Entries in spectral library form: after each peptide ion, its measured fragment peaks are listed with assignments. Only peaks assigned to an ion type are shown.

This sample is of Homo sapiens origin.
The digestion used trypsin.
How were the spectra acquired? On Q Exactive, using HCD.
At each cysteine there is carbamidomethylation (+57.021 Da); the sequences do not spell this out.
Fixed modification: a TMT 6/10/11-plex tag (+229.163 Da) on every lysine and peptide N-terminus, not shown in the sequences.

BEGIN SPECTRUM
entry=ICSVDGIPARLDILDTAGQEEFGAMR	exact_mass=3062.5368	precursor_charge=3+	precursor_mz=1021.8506
   Ion m/z  INTENSITY Annotation
--------------------------------
  1196.536      10000        y11
  1130.572       9875      y21^2
   804.413       8467         b5
   230.170       7411    tag ion
   763.913       6555      b12^2
   934.511       5882      b15^2
   974.518       5504         b7
   861.434       4590         b6
  1537.731       4182        y14
   343.254       3516         b1
   175.119       3411         y1
   581.287       3233         y5
   315.259       2770         a1
  1424.646       2230        y13
   710.328       2174         y6
  1311.564       2041        y12
   590.317       1827         b3
   946.523       1814         a7
  1024.450       1687         y9
  1361.152       1565      y25^2
   503.285       1512         b2
  1095.485       1425        y10
  1045.518       1305      y19^2
   820.458       1124      b13^2
   289.133       1062     y2-NH3
   689.387       1058         b4
   649.859       1009      b10^2
  1765.842        941        y16
   434.218        923         y4
  1049.064        922      b18^2
  1242.135        920      b21^2
   876.996        917      b14^2
  1015.845        909    p-H2O^3
  2073.005        883    y19-NH3
   985.037        868      b16^2
END SPECTRUM
Assignment confidence: firm, 99%

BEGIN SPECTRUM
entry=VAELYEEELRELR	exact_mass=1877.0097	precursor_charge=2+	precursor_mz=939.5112
   Ion m/z  INTENSITY Annotation
--------------------------------
   230.170      10000    tag ion
   931.003       7886    p-NH3^2
   529.318       5049         b3
   329.238       5043         b1
   301.244       4435         a1
   288.203       3760         y2
   175.119       3021         y1
   934.504       2671         b6
   400.276       2385         b2
   642.402       2321         b4
  1192.590       1877         b8
  1063.555       1098         b7
   686.430       1021         y5
  1349.706        961        y10
   795.915        922      b11^2
   417.246        841         y3
   852.453        806      b12^2
   501.321        767         a3
   805.467        755         b5
END SPECTRUM
Assignment confidence: firm, 98%

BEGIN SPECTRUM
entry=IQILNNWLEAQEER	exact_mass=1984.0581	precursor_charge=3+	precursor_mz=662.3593
   Ion m/z  INTENSITY Annotation
--------------------------------
   159.092      10000 immonium W
   584.397       8721         b3
   471.313       8042         b2
   761.343       6665         y6
   874.425       5146         y7
   925.568       4446         b6
   632.302       3987         y5
   697.481       3611         b4
   811.525       3232         b5
   304.162       3135         y2
   343.254       2886         b1
   175.119       2428         y1
   230.170       2323    tag ion
   556.402       1848         a3
  1060.509       1378         y8
   743.333       1207     y6-H2O
   315.259       1005         a1
   243.134        875    int. LE
   158.093        779     y1-NH3
   433.204        456         y3
   329.146        434   int. EAQ
   561.263        414         y4
   200.103        399    int. AQ
   897.572        394         a6
   669.488        393         a4
   543.252        370     y4-H2O
END SPECTRUM
Assignment confidence: firm, 99%

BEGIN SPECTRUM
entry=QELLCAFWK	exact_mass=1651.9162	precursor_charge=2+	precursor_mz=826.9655
   Ion m/z  INTENSITY Annotation
--------------------------------
   230.170      10000    tag ion
   487.272       6313         b2
   376.276       5000         y1
   600.356       4304         b3
   562.356       3433         y2
   358.229       3210         b1
   873.471       2771         b5
   713.439       2681         b4
   944.508       2446         b6
   709.424       2054         y3
   330.234       1895         a1
  1091.576       1885         b7
   940.491       1796         y5
   780.461       1721         y4
   459.277       1602         a2
  1053.577       1523         y6
   120.081       1300 immonium F
   572.361       1174         a3
  1063.582        971         a7
   845.477        956         a5
  1166.660        894         y7
  1295.699        797         y8
   159.092        657 immonium W
   818.456        557    p-NH3^2
END SPECTRUM
Assignment confidence: firm, 99%